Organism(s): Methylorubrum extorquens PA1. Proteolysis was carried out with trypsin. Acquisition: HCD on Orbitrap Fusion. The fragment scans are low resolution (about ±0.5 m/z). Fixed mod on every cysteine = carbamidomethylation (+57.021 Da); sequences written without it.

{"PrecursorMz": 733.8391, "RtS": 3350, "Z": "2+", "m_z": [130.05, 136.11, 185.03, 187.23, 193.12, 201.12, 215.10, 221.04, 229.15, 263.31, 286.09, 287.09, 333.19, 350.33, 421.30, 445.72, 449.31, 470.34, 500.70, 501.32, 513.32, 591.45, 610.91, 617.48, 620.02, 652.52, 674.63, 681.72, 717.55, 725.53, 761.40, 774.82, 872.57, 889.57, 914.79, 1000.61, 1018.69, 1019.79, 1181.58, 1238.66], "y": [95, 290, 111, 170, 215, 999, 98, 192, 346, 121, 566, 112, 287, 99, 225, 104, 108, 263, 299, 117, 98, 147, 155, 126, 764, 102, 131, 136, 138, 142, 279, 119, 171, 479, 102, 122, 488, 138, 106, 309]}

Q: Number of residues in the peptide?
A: It has 12 residues.

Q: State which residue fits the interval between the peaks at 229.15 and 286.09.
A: The distance between the peaks is 56.94, which fits the residue mass of glycine (G), 57.02.

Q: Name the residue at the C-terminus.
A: Lysine, K.

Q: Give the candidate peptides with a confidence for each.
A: DIGYEQSGFHWK
Confidence: 0.99

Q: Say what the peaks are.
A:
201.12: a2
620.02: y10++
286.09: b3
1018.69: y8
889.57: y7
229.15: b2
1238.66: y10
136.11: imm(Y)
333.19: y2
761.40: y6
470.34: y3
421.30: a4
872.57: y7-NH3
591.45: y9++
1019.79: y8 isotope
674.63: y5
617.48: y4
1000.61: y8-H2O
449.31: b4
1181.58: y9

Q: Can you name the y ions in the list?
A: y2, y3, y4, y5, y6, y7, y8, y9 and y10.

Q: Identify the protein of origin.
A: S-adenosylmethionine synthase (metK, A9W731), residues 80 to 91.